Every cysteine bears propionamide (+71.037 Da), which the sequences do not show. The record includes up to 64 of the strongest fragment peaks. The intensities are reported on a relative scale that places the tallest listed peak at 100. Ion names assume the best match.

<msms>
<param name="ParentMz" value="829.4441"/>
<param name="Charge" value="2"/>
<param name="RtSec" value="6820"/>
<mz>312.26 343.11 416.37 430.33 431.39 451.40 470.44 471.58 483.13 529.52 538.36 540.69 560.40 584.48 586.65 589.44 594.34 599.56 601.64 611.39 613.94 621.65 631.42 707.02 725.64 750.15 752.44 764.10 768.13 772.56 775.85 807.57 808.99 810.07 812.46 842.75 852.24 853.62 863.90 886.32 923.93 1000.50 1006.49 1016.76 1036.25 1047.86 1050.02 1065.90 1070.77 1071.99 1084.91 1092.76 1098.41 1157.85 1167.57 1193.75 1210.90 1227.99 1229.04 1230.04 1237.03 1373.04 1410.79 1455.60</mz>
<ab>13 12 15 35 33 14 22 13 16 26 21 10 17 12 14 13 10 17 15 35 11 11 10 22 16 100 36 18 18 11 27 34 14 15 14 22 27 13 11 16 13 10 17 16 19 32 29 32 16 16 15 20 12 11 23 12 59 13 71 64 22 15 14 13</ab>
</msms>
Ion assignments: 430.33 y4, 1047.86 y10, 312.26 b3, 611.39 b6, 1070.77 b10, 1157.85 b11, 1229.04 b12, 1210.90 b12-18, 1230.04 b12 isotope
Assignment: VVLAEVIQAFSAPENA
ID confidence: 45%
Precursor neutral mass: 1656.874 Da

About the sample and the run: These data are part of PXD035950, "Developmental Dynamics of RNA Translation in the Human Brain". Sample source (organism): Homo sapiens. Sample conditions: material: neurons. For digestion, trypsin was used. These are CID spectra acquired on LTQ Orbitrap Velos. Fragment masses are of low resolution, good to about 0.5 m/z.